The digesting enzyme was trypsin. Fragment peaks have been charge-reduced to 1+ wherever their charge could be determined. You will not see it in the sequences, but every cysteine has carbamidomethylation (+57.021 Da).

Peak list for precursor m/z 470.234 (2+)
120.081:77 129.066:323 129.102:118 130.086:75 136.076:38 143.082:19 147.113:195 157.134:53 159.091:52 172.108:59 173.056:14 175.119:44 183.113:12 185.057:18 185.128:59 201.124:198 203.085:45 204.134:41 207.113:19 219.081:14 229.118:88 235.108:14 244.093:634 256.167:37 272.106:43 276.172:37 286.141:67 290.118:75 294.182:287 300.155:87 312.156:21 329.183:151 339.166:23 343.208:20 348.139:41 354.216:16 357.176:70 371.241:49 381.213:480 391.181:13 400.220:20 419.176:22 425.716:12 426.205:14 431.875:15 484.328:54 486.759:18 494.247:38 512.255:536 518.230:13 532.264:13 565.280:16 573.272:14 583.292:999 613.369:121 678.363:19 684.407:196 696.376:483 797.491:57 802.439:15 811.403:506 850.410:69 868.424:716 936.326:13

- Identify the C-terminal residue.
  Lysine, written K.

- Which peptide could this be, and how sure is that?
  AGDLAMSFK
Chance of being right: 99%
Could also be: n/a

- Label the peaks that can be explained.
  y1 at 147.113, y2 at 294.182, y3 at 381.213, y4 at 512.255, y5 at 583.292, y6 at 696.376, y7 at 811.403, y8 at 868.424, b2 at 129.066, b3 at 244.093, b4 at 357.176, y1-H2O at 129.102, y1-NH3 at 130.086, y2-H2O at 276.172, y4-H2O at 494.247, y5-H2O at 565.280, y6-H2O at 678.363, y8-H2O at 850.410, y8-NH3 2+ at 426.205, b4-H2O at 339.166, a4 at 329.183, int LA-CO at 157.134, int GD at 173.056, int LA at 185.128, int DL-CO at 201.124, int AM at 203.085, int SF-CO at 207.113, int MS at 219.081, int DL at 229.118, int SF at 235.108, int AMS-H2O at 272.106, int GDL at 286.141, int AMS at 290.118, int DLA at 300.155, Imm-F at 120.081

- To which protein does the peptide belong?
  Cytosolic purine 5'-nucleotidase isoform X1 (LOC113497953, A0A7E5VZ43, Trichoplusia ni), residues 240 to 248.

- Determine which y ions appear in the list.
  y1, y2, y3, y4, y5, y6, y7 and y8.

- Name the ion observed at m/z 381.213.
  The signal at m/z 381.213 is annotated y3: the last 3 residues (SFK), charge 1+.

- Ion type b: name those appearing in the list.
  b2, b3 and b4.